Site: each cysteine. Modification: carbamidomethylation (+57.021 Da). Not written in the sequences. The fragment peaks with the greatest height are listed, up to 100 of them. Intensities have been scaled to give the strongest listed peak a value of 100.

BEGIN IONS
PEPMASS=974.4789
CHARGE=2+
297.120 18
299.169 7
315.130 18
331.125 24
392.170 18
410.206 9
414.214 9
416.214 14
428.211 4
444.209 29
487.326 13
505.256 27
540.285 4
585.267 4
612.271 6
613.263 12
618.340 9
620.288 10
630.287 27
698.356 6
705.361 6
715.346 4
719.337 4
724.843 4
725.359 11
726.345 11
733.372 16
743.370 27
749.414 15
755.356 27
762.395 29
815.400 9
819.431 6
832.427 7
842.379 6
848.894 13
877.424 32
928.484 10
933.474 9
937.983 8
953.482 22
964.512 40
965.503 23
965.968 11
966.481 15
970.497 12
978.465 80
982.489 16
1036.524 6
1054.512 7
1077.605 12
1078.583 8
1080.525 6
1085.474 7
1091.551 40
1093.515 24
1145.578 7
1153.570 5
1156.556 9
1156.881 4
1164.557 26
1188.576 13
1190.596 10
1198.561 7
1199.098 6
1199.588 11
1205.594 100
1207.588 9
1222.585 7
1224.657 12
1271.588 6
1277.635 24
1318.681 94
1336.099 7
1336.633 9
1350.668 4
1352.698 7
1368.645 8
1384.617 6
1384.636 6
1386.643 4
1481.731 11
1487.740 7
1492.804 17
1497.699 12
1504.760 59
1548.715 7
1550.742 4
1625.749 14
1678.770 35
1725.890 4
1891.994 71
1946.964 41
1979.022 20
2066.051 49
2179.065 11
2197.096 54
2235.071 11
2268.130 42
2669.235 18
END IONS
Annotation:
392.170  y3
505.256  y4
618.340  y5
762.395  y7
877.424  y8
978.465  y9
1091.551  y10
1205.594  y11
1318.681  y12
1504.760  y13
331.125  b3
444.209  b4
630.287  b5
743.370  b6
970.497  b8
1188.576  y11-NH3
1487.740  y13-NH3
612.271  b5-H2O
613.263  b5-NH3
725.359  b6-H2O
726.345  b6-NH3
953.482  b8-NH3
1054.512  b9-NH3
416.214  a4
965.968  precursor-NH3++
414.214  internal NLW
Candidate peptides:
1) TDNLWLNLTDGSILCGR [99%]
Modifications: only the fixed ones
Precursor error: -4.5 ppm
Share of listed intensity explained: 42%
Bonds covered: 11 of 16
Source protein: Ubiquitin carboxyl-terminal hydrolase (NEMVEDRAFT_v1g78936, A7REZ3)
Neutral mass: 1946.943 Da

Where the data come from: The sample was taken from Nematostella vectensis. The protease here was trypsin. Measured on Q Exactive. The software merged each recognised isotope cluster into one peak at charge 1.